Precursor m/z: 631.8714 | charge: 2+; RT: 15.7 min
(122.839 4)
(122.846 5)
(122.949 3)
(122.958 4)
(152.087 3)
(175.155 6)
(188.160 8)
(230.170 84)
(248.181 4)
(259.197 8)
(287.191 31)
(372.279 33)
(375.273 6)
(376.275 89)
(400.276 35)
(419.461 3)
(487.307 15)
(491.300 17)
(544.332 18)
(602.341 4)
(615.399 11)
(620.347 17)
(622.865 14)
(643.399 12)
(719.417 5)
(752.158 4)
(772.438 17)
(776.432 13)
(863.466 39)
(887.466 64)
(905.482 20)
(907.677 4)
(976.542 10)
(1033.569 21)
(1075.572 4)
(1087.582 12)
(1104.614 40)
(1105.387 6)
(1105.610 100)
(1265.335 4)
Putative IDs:
* [+229.1629]-GISGVEDK[+229.1629] (prob. 99%)
Precursor error: -0.1 ppm
Share of listed intensity explained: 67%
Cleavages seen: 7 of 7
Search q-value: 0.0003
Measured neutral mass: 1261.728 Da
Order not shown by the fragments: none
Annotation:
- 376.275: y(1)
- 491.300: y(2)
- 620.347: y(3)
- 719.417: y(4)
- 776.432: y(5)
- 863.466: y(6)
- 976.542: y(7)
- 287.191: b(1)
- 400.276: b(2)
- 487.307: b(3)
- 544.332: b(4)
- 643.399: b(5)
- 772.438: b(6)
- 887.466: b(7)
- 602.341: y(3)-H2O
- 259.197: a(1)
- 372.279: a(2)
- 615.399: a(5)
- 622.865: p-H2O^2
- 230.170: tag ion

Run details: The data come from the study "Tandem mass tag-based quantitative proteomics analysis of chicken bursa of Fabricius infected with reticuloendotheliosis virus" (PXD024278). In terms of species, the sample is from Gallus gallus. The sample: strain: specific-pathogen-free chicken; material: bursa of Fabricius; fraction: 5. The protein sample was treated with trypsin for digestion. MS instrument: Q Exactive Plus | fragmentation: HCD.